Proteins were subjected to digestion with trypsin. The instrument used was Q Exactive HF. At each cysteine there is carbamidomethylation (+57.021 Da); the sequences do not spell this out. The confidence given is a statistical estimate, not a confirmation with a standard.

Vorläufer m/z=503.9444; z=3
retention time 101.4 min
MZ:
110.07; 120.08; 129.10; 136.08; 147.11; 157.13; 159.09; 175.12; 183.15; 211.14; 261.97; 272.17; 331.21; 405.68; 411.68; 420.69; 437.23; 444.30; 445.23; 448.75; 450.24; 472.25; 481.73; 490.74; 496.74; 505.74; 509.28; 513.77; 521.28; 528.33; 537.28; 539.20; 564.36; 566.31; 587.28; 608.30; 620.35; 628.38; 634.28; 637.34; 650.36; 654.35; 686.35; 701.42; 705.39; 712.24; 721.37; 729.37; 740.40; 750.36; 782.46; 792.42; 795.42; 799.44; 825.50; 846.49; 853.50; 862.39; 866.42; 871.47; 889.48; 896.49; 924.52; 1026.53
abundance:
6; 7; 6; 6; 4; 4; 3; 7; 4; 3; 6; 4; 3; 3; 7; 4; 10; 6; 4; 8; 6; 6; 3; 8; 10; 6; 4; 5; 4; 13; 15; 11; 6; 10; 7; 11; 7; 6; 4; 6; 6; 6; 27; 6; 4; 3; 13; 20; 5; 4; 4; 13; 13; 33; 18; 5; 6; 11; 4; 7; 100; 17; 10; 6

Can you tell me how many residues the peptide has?
A total of 14 residues.

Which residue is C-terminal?
That is arginine (R).

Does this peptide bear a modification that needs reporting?
None to report.

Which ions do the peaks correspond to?
m/z 175.12: y1
m/z 450.24: y4
m/z 521.28: y5
m/z 608.30: y6
m/z 721.37: y7
m/z 792.42: y8
m/z 889.48: y9
m/z 1026.53: y10
m/z 513.77: y10²⁺
m/z 871.47: y9-H2O
m/z 654.35: y12-H2O²⁺
m/z 157.13: a2
m/z 437.23: int(WIH)
m/z 110.07: H immonium
m/z 159.09: W immonium

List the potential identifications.
ALWIHPALSASSTR (99%)